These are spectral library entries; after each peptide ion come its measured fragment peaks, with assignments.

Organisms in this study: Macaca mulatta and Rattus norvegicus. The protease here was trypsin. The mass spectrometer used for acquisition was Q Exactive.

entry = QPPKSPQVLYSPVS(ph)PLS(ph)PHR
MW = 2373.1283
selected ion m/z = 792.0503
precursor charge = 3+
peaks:
[169.132, 22]
[175.117, 44] y1
[181.095, 13]
[185.090, 14] internal SP
[208.106, 36] b2-H2O
[209.089, 22] b2-NH3
[226.117, 22] b2
[226.153, 26] internal PK
[266.147, 26]
[272.168, 13]
[325.183, 14] internal PQV
[364.122, 20] internal PVS(ph)
[379.204, 32]
[409.227, 100] y3
[422.732, 13] b8-H2O++
[423.226, 20] b8-NH3++
[428.191, 16] y7-H3PO4++
[465.279, 14]
[477.265, 36]
[478.252, 25] y4-H3PO4
[479.268, 12]
[520.780, 22]
[521.271, 29] b5-NH3
[526.251, 54] y9-H3PO4++
[569.768, 17] y10-H3PO4++
[575.241, 18] y9++
[576.223, 14] y4
[591.328, 12] y5-H3PO4
[688.382, 82] y6-H3PO4
[706.398, 18]
[746.375, 51] b7-NH3
[750.451, 19]
[757.406, 31]
[759.348, 14]
[759.666, 17]
[775.420, 16]
[786.357, 38] y6
[827.432, 17]
[845.447, 62] b8-NH3
[855.375, 35] y7-H3PO4
[856.465, 12]
[884.481, 15]
[885.472, 13]
[892.390, 13]
[913.502, 14]
[953.522, 68]
[954.542, 26]
[957.545, 16] b9-H2O
[958.534, 46] b9-NH3
[971.533, 26]
[1006.439, 13]
[1040.552, 36]
[1051.500, 66] y9-H3PO4
[1120.603, 16] b10-H2O
[1121.586, 19] b10-NH3
[1138.533, 31] y10-H3PO4
[1149.470, 27] y9
[1190.622, 19]
[1191.610, 13]
[1203.617, 25]
[1207.647, 15]
[1208.642, 18]
[1209.630, 13]
[1301.592, 33] y11-H3PO4
Confidence in the match: 99%

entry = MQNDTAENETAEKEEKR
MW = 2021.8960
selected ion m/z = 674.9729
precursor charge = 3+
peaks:
[147.112, 20]
[149.074, 52]
[175.118, 100] y1
[187.071, 23]
[204.134, 32]
[213.086, 26] internal ET-H2O
[217.081, 25] internal DT
[226.082, 9]
[230.077, 10] internal ND
[231.097, 11] internal ET
[240.097, 9]
[240.133, 41]
[243.079, 31] b2-NH3
[243.110, 11] internal QN
[243.134, 22]
[260.106, 61] b2
[276.165, 20]
[288.201, 51]
[303.213, 39] y2
[319.161, 54]
[414.248, 50] y3-H2O
[417.241, 22]
[428.229, 10]
[430.733, 9]
[432.250, 30] y3
[446.268, 40]
[545.294, 10]
[561.295, 26] y4
[561.741, 29]
[617.307, 11] y10++
[619.302, 10]
[625.291, 9]
[631.796, 10]
[636.270, 42]
[656.367, 43]
[657.124, 18]
[657.315, 55]
[665.332, 22]
[681.824, 21] y11++
[686.393, 18]
[689.391, 26] y5
[717.348, 28] y12++
[748.366, 9]
[767.869, 41] y13++
[773.423, 10]
[802.404, 18]
[803.414, 30]
[818.438, 19] y6
[825.387, 9] y14++
[825.887, 10] y14++ iso1
[860.454, 32]
[861.460, 40]
[873.892, 30] y15-NH3++
[882.405, 92] y15++
[889.464, 25] y7
[937.928, 34] y16-NH3++
[961.481, 11]
[988.519, 9]
[990.512, 34] y8
[1006.460, 18]
[1119.557, 19] y9
[1233.604, 21] y10
[1262.594, 17]
[1362.656, 9] y11
Confidence in the match: 99%

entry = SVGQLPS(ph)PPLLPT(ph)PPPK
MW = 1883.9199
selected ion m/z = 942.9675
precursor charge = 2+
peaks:
[136.060, 11]
[136.074, 10]
[147.111, 15] y1
[159.111, 17] a2
[167.080, 25]
[169.095, 15] b2-H2O
[175.117, 14]
[185.090, 13]
[186.086, 18]
[187.106, 45] b2
[195.075, 11]
[200.137, 24]
[213.085, 20]
[215.101, 11]
[226.116, 12] b3-H2O
[226.153, 17] y2-H2O
[228.132, 16]
[238.116, 32]
[244.163, 81] y2
[261.153, 10]
[264.131, 10]
[297.189, 30]
[309.152, 11]
[326.169, 13]
[327.200, 20]
[341.215, 13] y3
[357.245, 22]
[366.210, 19]
[372.184, 26] b4
[380.188, 16]
[405.208, 12]
[438.266, 73] y4
[468.241, 10] b5-NH3
[471.262, 11]
[485.269, 18] b5
[508.286, 26]
[568.804, 14] y10++
[569.323, 100]
[587.351, 17]
[601.365, 16]
[618.353, 15] y6-H3PO4
[705.397, 12]
[712.377, 13]
[716.331, 34] y6
[767.440, 21]
[788.952, 18]
[789.444, 15]
[823.452, 13]
[840.476, 12]
[865.411, 18]
[894.494, 37]
[894.989, 47]
[895.476, 14]
[1008.559, 14]
[1038.609, 13]
[1039.569, 18]
[1136.605, 27] y10
[1204.691, 14]
[1219.646, 17]
[1233.614, 24]
[1280.701, 72]
[1302.674, 41] y12-H3PO4
[1400.644, 12] y12
[1574.771, 14]
Confidence in the match: 99%

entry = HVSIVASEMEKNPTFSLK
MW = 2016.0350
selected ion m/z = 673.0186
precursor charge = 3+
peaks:
[147.113, 30] y1
[159.091, 17]
[159.112, 27]
[164.118, 20]
[169.060, 25]
[169.133, 32]
[173.128, 30]
[175.119, 22]
[185.165, 13]
[186.087, 53]
[187.108, 28]
[197.128, 31]
[201.123, 50]
[207.112, 45]
[209.139, 100] a2
[229.117, 17]
[232.140, 22]
[235.107, 18]
[237.134, 71] b2
[240.134, 19]
[245.075, 15]
[249.123, 29]
[277.116, 21]
[284.123, 21]
[285.156, 14]
[300.191, 20] internal VSI
[302.133, 18]
[310.212, 16]
[316.165, 21]
[345.224, 13]
[347.229, 17] y3
[413.169, 13]
[416.249, 34]
[471.241, 15]
[536.318, 16] b5
[545.341, 21]
[571.302, 16]
[607.356, 16] b6
[627.840, 14]
[682.399, 76]
[692.397, 47] y6
[699.252, 15]
[720.895, 30]
[736.813, 29]
[737.304, 19]
[797.426, 14]
[806.436, 31] y7
[823.431, 24] b8
[829.294, 16]
[853.535, 15]
[854.443, 33]
[887.358, 13]
[890.955, 18] y16++
[898.445, 17]
[934.535, 20] y8
[941.480, 75]
[976.530, 14]
[1054.560, 30]
[1063.577, 20] y9
[1131.575, 29]
[1141.591, 78]
[1194.612, 17] y10
[1244.659, 18]
[1254.680, 29]
Confidence in the match: 99%

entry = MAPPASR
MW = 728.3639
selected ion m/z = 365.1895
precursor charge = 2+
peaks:
[56.050, 7]
[60.045, 9] imm(S)
[61.011, 3]
[66.592, 2]
[70.066, 100] imm(P)
[72.081, 7]
[74.060, 2]
[83.061, 8]
[84.045, 11]
[84.081, 21]
[86.097, 12]
[101.071, 6]
[102.055, 6]
[104.053, 28] imm(M)
[110.071, 2]
[113.071, 8]
[129.102, 19]
[130.069, 15]
[130.086, 6]
[131.081, 27]
[141.102, 6] internal AP-CO
[145.061, 3]
[147.113, 19]
[158.063, 2]
[159.076, 20]
[169.097, 3] internal AP
[175.089, 33] a2
[175.118, 13] y1
[183.112, 11]
[197.127, 7]
[198.086, 3]
[201.123, 2]
[203.084, 9] b2
[207.626, 3]
[211.142, 3]
[215.624, 17] y4++
[216.097, 3]
[244.165, 10]
[260.196, 7]
[264.150, 74] y5++
[312.179, 3]
[333.187, 8] y3
[345.188, 3]
[355.198, 2]
[357.249, 22]
[371.190, 2]
[426.270, 2]
[430.240, 71] y4
[444.280, 10]
[486.254, 3]
[495.259, 2]
[503.289, 2]
[510.271, 2]
[515.318, 7]
[527.293, 41] y5
[554.329, 2]
[572.338, 35]
[598.325, 3] y6
[641.359, 2]
[659.371, 11]
Confidence in the match: 95%